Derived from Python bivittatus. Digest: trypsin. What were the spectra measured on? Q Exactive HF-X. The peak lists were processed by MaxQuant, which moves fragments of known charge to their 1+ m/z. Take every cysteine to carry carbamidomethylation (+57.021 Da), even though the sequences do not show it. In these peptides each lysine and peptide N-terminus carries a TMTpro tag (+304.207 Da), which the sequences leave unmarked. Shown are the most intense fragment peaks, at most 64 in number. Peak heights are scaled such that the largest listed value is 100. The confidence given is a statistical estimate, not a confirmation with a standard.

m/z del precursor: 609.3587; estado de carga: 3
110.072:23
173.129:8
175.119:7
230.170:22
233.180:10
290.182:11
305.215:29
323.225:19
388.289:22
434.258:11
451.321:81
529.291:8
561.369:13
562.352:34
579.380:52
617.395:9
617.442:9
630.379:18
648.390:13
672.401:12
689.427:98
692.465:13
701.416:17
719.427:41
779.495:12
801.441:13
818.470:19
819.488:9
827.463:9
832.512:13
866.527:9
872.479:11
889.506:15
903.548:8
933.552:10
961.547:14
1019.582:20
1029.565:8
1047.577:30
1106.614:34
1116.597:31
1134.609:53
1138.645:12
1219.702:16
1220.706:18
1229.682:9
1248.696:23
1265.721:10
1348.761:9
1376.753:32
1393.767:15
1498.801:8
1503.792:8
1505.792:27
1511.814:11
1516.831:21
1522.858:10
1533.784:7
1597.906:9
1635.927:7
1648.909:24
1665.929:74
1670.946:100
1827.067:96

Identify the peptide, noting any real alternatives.
RLDEAASSLQK
Confidence in the match: secure

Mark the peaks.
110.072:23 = ?
173.129:8 = ?
175.119:7 = ?
230.170:22 = ?
233.180:10 = ?
290.182:11 = ?
305.215:29 = intact tag
323.225:19 = ?
388.289:22 = ?
434.258:11 = ?
451.321:81 = y1
529.291:8 = ?
561.369:13 = y2-H2O
562.352:34 = y2-NH3
579.380:52 = y2
617.395:9 = ?
617.442:9 = ?
630.379:18 = ?
648.390:13 = ?
672.401:12 = b3-NH3
689.427:98 = b3
692.465:13 = y3
701.416:17 = ?
719.427:41 = ?
779.495:12 = y4
801.441:13 = b4-NH3
818.470:19 = b4
819.488:9 = ?
827.463:9 = ?
832.512:13 = ?
866.527:9 = y5
872.479:11 = b5-NH3
889.506:15 = b5
903.548:8 = ?
933.552:10 = ?
961.547:14 = ?
1019.582:20 = a7
1029.565:8 = b7-H2O
1047.577:30 = b7
1106.614:34 = a8
1116.597:31 = b8-H2O
1134.609:53 = b8
1138.645:12 = ?
1219.702:16 = ?
1220.706:18 = ?
1229.682:9 = b9-H2O
1248.696:23 = ?
1265.721:10 = ?
1348.761:9 = ?
1376.753:32 = ?
1393.767:15 = ?
1498.801:8 = ?
1503.792:8 = ?
1505.792:27 = ?
1511.814:11 = ?
1516.831:21 = ?
1522.858:10 = ?
1533.784:7 = ?
1597.906:9 = ?
1635.927:7 = ?
1648.909:24 = ?
1665.929:74 = ?
1670.946:100 = ?
1827.067:96 = ?

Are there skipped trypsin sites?
1, after R1.

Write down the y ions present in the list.
y1, y2, y3, y4 and y5.